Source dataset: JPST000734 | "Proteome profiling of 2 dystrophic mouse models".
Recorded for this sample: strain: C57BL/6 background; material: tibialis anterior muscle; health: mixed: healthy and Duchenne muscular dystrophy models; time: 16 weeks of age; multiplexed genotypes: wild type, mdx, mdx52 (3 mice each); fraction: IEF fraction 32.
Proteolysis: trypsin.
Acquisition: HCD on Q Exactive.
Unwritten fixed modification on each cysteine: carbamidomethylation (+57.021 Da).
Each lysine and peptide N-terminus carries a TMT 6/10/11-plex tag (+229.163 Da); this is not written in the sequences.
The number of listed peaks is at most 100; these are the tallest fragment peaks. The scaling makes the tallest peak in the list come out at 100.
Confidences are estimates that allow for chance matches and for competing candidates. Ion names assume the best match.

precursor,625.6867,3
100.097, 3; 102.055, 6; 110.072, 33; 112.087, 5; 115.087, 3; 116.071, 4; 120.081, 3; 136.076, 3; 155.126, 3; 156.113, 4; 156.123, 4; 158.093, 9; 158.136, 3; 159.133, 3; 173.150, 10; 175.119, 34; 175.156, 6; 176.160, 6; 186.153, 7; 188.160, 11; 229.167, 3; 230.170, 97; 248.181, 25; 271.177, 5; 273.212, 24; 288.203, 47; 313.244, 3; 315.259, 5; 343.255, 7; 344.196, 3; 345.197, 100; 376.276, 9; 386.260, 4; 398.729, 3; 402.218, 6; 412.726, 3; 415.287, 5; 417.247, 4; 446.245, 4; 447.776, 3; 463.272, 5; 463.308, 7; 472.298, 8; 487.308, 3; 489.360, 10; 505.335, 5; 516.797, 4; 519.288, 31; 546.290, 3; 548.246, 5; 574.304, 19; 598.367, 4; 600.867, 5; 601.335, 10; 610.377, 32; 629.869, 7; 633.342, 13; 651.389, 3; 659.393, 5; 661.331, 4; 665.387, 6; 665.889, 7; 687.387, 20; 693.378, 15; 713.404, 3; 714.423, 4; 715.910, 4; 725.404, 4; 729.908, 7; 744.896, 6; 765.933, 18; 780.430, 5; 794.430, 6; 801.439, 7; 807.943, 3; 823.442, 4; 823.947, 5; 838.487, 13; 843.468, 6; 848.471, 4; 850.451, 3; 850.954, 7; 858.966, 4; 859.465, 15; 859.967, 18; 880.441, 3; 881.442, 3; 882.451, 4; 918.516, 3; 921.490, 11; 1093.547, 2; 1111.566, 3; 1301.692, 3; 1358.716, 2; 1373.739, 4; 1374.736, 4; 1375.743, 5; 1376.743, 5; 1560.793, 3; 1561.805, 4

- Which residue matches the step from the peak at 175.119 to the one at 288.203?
  Taking the difference yields 113.084, in agreement with leucine or isoleucine (L/I), residue mass 113.084.

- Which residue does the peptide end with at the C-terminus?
  Arginine, R.

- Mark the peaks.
  102.055	imm(E)
112.087	imm(R-NH3)
158.093	y1-NH3
175.119	y1
230.170	whole tag
271.177	y2-NH3
288.203	y2
315.259	a1
343.255	b1
417.247	y3
472.298	b2
516.797	y6^2+
546.290	y4
600.867	b6^2+
601.335	b3
665.387	b7^2+
665.889	b7^2+ 13C
693.378	y9-H2O^2+
714.423	b4
729.908	b8^2+
794.430	b9^2+
843.468	b5

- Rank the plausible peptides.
  LEELEKEEELR
Assignment confidence: 99%
Could also be: none close

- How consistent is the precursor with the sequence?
  Calculated m/z 625.6874 implies an error of -1.1 ppm.